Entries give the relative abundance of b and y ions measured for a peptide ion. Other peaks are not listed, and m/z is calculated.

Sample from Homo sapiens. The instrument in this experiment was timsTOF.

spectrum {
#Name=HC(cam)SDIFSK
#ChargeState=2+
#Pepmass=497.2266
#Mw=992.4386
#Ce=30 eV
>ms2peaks
234.145 | 88 = y2
381.213 | 9 = y3
494.297 | 88 = y4
500.156 | 100 = b4
613.240 | 57 = b5
696.356 | 36 = y6
760.308 | 46 = b6
847.340 | 27 = b7
}

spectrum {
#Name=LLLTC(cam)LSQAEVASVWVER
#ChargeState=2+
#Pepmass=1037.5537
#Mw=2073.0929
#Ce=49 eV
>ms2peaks
340.259 | 92 = b3
403.230 | 58 = y3
441.307 | 100 = b4
589.309 | 75 = y4
601.338 | 85 = b5
688.378 | 36 = y5
714.422 | 59 = b6
775.410 | 50 = y6
801.454 | 50 = b7
846.447 | 47 = y7
929.512 | 30 = b8
945.515 | 42 = y8
1000.550 | 9 = b9
1074.558 | 44 = y9
1129.592 | 56 = b10
1145.595 | 10 = y10
1273.654 | 10 = y11
1386.730 | 21 = b13
}

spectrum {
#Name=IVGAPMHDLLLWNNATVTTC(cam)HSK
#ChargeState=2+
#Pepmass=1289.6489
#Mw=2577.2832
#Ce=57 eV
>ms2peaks
821.397 | 100 = b8
933.446 | 72 = y8
934.482 | 75 = b9
1047.566 | 73 = b10
1118.526 | 28 = y10
1232.569 | 39 = y11
}

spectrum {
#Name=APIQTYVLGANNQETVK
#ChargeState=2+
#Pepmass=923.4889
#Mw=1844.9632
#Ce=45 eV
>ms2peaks
282.181 | 30 = b3
347.229 | 41 = y3
410.240 | 66 = b4
476.271 | 96 = y4
511.287 | 77 = b5
604.330 | 91 = y5
674.351 | 73 = b6
718.373 | 40 = y6
773.419 | 100 = b7
886.503 | 16 = b8
903.453 | 71 = y8
943.525 | 51 = b9
960.474 | 84 = y9
1073.559 | 29 = y10
1128.605 | 90 = b11
1172.627 | 99 = y11
1335.690 | 84 = y12
1436.738 | 69 = y13
}